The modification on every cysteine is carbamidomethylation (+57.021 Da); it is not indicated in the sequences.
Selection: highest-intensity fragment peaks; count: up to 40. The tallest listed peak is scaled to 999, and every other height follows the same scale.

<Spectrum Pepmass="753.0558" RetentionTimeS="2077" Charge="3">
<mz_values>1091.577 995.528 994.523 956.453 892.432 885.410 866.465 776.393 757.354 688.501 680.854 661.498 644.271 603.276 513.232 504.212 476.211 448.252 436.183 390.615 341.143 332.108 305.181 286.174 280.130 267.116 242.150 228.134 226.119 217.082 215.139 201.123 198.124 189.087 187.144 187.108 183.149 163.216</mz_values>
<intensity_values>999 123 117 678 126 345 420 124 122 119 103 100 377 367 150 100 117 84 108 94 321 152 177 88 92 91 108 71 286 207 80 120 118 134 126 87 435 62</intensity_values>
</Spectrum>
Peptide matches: {"MMHLMLQAPIPQDYVIATGK": 0.90}
Modified residues: none
Elemental formula: C101H165N25O27S3
Calculated mass: 2256.1469 Da
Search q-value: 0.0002
Precursor neutral mass: 2256.146 Da
Peak assignments: 1091.577 y10 | 956.453 b8 | 866.465 y8 | 644.271 b5 | 603.276 internal-PQDYV | 885.410 b7 | 341.143 internal-PQD | 226.119 internal-PQ | 305.181 y3 | 513.232 b4 | 995.528 y9 iso1 | 757.354 b6 | 198.124 internal-PQ-CO | 994.523 y9 | 242.150 internal-LQ | 504.212 internal-PQDY | 286.174 y6-NH3++ | 187.108 y2-NH3

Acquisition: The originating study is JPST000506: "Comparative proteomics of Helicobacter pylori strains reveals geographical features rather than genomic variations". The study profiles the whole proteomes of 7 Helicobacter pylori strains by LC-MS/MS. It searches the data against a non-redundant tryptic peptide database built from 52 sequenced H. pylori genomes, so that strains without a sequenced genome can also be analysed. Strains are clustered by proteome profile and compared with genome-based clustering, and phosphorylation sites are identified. Experimental condition: organism: Helicobacter pylori. Proteins were digested with trypsin.